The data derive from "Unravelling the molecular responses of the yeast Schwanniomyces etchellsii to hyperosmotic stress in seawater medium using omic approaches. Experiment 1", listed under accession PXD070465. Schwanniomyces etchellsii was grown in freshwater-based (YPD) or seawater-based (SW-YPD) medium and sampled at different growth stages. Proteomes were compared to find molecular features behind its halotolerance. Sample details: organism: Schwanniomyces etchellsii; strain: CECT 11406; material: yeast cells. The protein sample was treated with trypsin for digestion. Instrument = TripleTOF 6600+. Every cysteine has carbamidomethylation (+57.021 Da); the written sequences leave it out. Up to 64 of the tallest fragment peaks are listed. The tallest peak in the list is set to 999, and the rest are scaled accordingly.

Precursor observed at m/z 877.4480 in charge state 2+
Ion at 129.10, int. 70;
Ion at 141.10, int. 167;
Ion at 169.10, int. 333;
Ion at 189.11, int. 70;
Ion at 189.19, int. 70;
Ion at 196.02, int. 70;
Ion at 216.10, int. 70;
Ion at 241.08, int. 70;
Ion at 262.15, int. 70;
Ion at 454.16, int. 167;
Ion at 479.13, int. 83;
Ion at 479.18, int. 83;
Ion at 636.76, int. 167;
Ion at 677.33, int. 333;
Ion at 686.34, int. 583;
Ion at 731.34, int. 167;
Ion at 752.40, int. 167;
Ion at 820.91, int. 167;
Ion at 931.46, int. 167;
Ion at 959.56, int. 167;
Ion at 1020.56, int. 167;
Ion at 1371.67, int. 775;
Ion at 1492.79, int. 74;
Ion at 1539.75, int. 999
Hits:
1. ITPAPNTGAGEICPISR (0.90)
Modifications: only the fixed ones; Molecular formula: C74H124N22O25S; Precursor mass error: -0.8 ppm; Observed mass: 1752.881 Da
Annotated peaks:
141.10	int PA-CO
169.10	int PA
216.10	int NT
262.15	y2
677.33	y13-H2O++
686.34	y13++
752.40	b8
820.91	y16++
931.46	y8
1371.67	y13
1539.75	y15